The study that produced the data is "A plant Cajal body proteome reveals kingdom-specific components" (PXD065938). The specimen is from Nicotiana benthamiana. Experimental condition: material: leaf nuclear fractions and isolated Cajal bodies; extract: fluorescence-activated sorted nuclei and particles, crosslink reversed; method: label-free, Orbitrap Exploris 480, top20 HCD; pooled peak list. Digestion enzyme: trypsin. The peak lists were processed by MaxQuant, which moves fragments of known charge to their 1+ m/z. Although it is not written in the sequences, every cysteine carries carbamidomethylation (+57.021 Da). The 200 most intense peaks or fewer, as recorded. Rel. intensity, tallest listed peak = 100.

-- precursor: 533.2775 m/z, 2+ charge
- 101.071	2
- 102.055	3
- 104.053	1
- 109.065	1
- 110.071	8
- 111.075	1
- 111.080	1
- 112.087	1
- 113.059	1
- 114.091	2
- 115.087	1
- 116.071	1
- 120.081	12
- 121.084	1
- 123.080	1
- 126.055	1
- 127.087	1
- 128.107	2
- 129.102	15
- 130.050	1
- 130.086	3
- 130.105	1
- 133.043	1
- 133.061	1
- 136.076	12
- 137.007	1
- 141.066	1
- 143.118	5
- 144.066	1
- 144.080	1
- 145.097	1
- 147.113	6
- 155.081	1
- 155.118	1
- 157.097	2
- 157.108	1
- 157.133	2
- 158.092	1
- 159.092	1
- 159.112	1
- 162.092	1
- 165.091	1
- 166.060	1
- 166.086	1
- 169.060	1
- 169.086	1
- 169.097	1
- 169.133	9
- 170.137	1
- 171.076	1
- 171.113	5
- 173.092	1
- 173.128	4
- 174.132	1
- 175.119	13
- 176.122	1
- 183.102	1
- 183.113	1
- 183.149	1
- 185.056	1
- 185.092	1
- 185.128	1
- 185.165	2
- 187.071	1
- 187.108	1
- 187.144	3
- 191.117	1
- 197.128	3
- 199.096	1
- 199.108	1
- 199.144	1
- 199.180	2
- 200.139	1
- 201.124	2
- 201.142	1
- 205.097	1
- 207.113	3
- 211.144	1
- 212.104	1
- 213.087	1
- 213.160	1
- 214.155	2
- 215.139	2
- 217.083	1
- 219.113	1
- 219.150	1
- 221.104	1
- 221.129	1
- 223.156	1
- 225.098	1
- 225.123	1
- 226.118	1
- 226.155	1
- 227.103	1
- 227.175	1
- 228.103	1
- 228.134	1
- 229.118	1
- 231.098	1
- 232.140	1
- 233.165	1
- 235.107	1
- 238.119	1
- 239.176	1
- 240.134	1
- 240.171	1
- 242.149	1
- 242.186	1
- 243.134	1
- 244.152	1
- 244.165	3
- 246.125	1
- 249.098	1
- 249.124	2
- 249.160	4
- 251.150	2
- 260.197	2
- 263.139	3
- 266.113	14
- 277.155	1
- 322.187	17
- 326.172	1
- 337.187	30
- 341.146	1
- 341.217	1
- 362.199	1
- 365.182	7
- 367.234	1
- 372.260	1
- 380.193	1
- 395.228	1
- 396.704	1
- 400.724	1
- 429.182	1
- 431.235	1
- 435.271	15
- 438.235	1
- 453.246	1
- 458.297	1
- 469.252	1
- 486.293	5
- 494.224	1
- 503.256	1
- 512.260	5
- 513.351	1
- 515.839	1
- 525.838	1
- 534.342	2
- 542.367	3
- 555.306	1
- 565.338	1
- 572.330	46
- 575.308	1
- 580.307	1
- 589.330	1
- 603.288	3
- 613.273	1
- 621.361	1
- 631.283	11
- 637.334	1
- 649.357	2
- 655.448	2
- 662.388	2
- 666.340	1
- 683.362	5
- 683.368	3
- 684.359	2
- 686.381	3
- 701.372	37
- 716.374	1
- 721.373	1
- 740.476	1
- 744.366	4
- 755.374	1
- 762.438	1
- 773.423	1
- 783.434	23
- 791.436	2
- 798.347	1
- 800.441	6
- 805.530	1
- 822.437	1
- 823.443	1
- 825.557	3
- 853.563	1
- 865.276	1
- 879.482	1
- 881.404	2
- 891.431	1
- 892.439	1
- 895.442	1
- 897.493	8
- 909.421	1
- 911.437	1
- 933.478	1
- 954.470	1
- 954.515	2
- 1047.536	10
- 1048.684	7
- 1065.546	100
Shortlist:
  (-17.03)-QGPVEHIFR [0.99]
Modified residues: cyclisation to pyroglutamate on the N-terminus | Chemical formula: C49H72N14O13 | Monoisotopic mass: 1064.5403 Da | Explained intensity: 59% | Observed mass: 1064.540 Da | Order taken from the database: none
Peak labels:
101.071,immonium Q
102.055,immonium E
110.071,immonium H
111.075,immonium H 13C
112.087,immonium R-NH3
120.081,immonium F
121.084,immonium F 13C
141.066,a2
157.108,y1-H2O
158.092,y1-NH3
169.060,b2
175.119,y1
176.122,y1 13C
238.119,a3
266.113,b3
322.187,y2
326.172,internal-PVE
337.187,a4
365.182,b4
380.193,internal-EHI
400.724,y6++
435.271,y3
469.252,y8-NH3++
494.224,b5
555.306,y4-NH3
572.330,y4
603.288,a6
613.273,b6-H2O
631.283,b6
683.362,y5-H2O
684.359,y5-H2O 13C
701.372,y5
716.374,a7
744.366,b7
800.441,y6
879.482,y7-H2O
891.431,b8
892.439,b8 13C
897.493,y7
954.515,y8
1065.546,precursor